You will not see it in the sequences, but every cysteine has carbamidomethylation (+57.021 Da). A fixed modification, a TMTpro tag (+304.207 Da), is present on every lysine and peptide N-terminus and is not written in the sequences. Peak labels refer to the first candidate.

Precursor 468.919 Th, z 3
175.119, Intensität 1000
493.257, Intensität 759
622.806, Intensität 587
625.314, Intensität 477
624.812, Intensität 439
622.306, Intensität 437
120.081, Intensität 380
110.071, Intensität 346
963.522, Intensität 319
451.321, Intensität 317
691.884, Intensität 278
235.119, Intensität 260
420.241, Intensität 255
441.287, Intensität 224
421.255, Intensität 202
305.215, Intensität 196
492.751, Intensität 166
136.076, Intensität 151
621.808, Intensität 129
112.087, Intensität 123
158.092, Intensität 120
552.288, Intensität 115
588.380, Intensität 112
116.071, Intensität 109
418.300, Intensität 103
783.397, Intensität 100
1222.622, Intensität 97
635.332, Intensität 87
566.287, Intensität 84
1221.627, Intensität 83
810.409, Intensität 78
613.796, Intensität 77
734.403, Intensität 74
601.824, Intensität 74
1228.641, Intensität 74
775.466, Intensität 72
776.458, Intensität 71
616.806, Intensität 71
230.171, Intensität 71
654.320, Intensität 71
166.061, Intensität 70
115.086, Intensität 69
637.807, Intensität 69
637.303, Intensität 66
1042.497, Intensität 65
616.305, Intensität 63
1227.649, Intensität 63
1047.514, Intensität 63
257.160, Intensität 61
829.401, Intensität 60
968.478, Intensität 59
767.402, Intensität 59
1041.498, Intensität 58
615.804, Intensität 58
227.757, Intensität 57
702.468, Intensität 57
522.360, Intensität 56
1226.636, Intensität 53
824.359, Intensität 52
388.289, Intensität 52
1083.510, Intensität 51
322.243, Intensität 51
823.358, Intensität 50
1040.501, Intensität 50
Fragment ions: 175.119 = y1+ +R; 421.255 = y3+ +FV; 493.257 = y9++; 420.241 = b1+ +D; 635.332 = b4+ +GTG; 734.403 = b5+ +V; 158.092 = y1-NH3+; 257.160 = y2-NH3+; 654.320 = y5-NH3+; 810.409 = y7-NH3+; 968.478 = y9-NH3+; 112.087 = immonium R-NH3; 120.081 = immonium F; 305.215 = whole tag
Best hit: DGTGVVEFVR and a sodium ion in place of a proton (+21.982 Da), position not fixed by the fragments
ID confidence: probable
Protein: Serine/arginine-rich splicing factor 1 (SRSF1, Q07955); Organism: Homo sapiens; Neutral mass: 1403.735 Da

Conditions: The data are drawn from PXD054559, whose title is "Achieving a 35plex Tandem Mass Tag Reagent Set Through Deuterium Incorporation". Derived from Homo sapiens. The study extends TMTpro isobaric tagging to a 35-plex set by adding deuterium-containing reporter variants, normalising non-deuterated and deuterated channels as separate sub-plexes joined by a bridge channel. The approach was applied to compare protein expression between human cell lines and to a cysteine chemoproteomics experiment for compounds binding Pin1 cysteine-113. The protease used was trypsin. Method used for fragmentation: HCD.